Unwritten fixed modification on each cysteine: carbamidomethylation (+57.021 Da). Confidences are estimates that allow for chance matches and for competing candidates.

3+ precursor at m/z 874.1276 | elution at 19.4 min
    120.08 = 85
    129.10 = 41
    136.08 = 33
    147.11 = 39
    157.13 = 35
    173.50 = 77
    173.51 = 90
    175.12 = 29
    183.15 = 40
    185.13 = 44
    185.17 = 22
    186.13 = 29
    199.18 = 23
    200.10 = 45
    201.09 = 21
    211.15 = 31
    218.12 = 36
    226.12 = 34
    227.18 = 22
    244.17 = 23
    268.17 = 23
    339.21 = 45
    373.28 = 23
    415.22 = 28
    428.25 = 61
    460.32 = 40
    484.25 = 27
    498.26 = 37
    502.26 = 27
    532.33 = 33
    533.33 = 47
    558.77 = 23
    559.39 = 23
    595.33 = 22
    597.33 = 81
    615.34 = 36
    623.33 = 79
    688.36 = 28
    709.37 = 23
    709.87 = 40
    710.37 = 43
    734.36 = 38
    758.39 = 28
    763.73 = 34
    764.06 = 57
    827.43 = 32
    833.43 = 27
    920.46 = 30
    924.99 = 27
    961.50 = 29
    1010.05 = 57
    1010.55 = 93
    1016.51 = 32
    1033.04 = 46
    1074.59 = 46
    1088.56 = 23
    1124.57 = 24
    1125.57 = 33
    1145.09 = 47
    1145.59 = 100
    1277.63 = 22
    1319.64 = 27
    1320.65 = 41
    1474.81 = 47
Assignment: ALFPQTNPANHQQVLANVTQATEK
Confidence: 90%
PTMs: none
Chemical formula: C114H182N34O37
Taxon: Saccharomyces cerevisiae
Explained peaks: immonium F = 120.08, y1-H2O+ = 129.10, y1+ = 147.11, a2+ = 157.13, b2+ = 185.13, y21+++ = 763.73, y21+++ iso1 = 764.06, y17++ = 924.99, y9+ = 961.50, y10+ = 1074.59, y21++ = 1145.09, y21++ iso1 = 1145.59

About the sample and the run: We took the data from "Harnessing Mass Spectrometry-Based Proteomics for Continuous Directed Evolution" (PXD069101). This one is from Saccharomyces cerevisiae. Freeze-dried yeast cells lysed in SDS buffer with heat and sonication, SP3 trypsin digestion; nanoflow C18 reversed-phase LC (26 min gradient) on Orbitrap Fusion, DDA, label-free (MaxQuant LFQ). Recorded for this sample: method: nano C18 LC, Orbitrap Fusion DDA, label-free. enzyme=trypsin. The data were collected using HCD fragmentation.